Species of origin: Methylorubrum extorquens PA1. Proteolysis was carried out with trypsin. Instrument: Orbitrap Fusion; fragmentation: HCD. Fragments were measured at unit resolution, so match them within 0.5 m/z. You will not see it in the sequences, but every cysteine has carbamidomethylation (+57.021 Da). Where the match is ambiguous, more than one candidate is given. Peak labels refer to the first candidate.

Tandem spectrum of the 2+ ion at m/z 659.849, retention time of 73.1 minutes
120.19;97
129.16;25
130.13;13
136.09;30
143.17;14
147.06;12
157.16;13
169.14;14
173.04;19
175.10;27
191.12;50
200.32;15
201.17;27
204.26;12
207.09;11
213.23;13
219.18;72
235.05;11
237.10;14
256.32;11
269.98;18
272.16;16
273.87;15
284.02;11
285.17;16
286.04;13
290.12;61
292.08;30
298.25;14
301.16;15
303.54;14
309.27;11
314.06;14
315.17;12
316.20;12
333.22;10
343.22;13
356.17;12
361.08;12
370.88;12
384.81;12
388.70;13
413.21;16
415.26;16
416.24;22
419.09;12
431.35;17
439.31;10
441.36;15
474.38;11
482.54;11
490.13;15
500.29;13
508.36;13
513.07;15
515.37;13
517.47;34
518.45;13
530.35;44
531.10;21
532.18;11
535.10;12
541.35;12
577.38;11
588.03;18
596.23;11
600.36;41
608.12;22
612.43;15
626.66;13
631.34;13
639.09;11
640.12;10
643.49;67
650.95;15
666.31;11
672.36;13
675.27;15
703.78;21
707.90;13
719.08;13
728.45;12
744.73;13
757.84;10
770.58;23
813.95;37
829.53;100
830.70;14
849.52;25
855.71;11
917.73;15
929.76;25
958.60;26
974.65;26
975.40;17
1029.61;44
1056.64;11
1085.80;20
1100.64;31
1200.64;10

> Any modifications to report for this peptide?
Modifications to report: none.

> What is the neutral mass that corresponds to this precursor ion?
1317.683 Da, where the mass equals 2 times (m/z − 1.00728).

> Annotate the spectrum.
mz,ion
120.19,F immonium
157.16,y1-H2O
175.10,y1
191.12,a2
201.17,b2-H2O
219.18,b2
272.16,b3-H2O
290.12,b3
333.22,a4
343.22,b4-H2O
415.26,y6(2+)
416.24,y3
515.37,y8(2+)
530.35,y4
643.49,y5
650.95,precursor-H2O(2+)
829.53,y6
830.70,y6 13C
958.60,y7
1029.61,y8
1100.64,y9

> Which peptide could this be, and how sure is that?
{"AFAAEWLNIQR": 0.99}

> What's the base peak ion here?
m/z 829.53: y6, the last 6 residues (WLNIQR), charge 1+.

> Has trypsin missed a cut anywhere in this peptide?
No missed sites.